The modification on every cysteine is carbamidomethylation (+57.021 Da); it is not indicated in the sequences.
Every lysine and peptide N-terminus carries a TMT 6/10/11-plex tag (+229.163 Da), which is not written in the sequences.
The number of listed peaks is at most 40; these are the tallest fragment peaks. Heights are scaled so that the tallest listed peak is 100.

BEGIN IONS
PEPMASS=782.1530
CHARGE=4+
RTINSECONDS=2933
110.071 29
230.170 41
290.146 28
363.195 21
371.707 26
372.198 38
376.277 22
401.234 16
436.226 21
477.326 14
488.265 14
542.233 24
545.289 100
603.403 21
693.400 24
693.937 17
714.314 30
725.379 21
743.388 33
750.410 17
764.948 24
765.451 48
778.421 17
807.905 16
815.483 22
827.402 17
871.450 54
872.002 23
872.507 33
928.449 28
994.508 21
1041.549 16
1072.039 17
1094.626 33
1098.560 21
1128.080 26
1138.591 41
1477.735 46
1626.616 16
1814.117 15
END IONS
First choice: GNSGPTQINQVVSHPNQPLTITAHDDR
Probability correct: 0.99
Modifications: only the fixed ones; Chemical formula: C129[13C]4H214N41[15N]O45; Precursor error: -0.8 ppm; Cleavages seen: 13 of 26; Protein match: Striatin 4 (STRN4, A0ABI8AGN9); Species: Felis catus; Order taken from the database: G1-N2, P5-T6, I8-S13, P15-Q17, P18-L19, T22-A23, H24-D25, D26-R27
Fragment annotation:
ion	m/z
H immonium	110.071
cleaved tag	230.170
y(2)	290.146
b(2)	401.234
b(3)	488.265
y(4)	542.233
b(4)	545.289
y(6)	714.314
b(6)-H2O	725.379
b(6)	743.388
y(14)²⁺	807.905
y(7)	827.402
b(7)	871.450
y(8)	928.449
b(17)²⁺	994.508
y(20)²⁺	1128.080
y(10)	1138.591
y(13)	1477.735

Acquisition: Derived from Felis catus. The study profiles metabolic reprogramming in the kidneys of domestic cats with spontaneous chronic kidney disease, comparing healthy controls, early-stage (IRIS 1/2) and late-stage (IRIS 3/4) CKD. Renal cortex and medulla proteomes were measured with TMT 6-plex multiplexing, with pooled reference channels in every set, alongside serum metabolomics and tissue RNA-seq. Sample details: material: kidney medulla. Proteins were subjected to digestion with trypsin. Instrument used: Orbitrap Fusion Lumos.